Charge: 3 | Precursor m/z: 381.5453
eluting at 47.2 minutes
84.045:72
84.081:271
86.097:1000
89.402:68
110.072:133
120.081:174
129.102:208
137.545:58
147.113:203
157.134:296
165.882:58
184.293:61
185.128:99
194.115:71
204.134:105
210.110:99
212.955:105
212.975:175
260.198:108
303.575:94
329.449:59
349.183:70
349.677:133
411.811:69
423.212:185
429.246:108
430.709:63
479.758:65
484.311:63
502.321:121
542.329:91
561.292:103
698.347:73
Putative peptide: LALFHVEQ[Deamidated]GK, probability 0.95
Monoisotopic mass: 1141.6132 Da
Bond coverage: 6 of 9
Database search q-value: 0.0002
Species: Bos taurus
Observed mass: 1141.614 Da
Residues whose order the peaks leave open: L1-A2, V6-Q8
Peaks accounted for:
84.045	Imm-E-H2O
84.081	Imm-K-NH3
86.097	Imm-L/I
110.072	Imm-H
120.081	Imm-F
129.102	y1-H2O
147.113	y1
157.134	a2
185.128	b2
204.134	y2
349.677	y6 2+
423.212	y7 2+
479.758	y8 2+
561.292	y5
698.347	y6

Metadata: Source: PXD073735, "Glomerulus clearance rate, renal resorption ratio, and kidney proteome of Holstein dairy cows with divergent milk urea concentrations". Sample origin: Bos taurus. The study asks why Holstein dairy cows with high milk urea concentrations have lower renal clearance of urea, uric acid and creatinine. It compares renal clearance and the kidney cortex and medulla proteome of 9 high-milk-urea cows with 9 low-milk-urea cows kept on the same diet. Digestion enzyme: trypsin. The spectra were recorded on Q Exactive HF.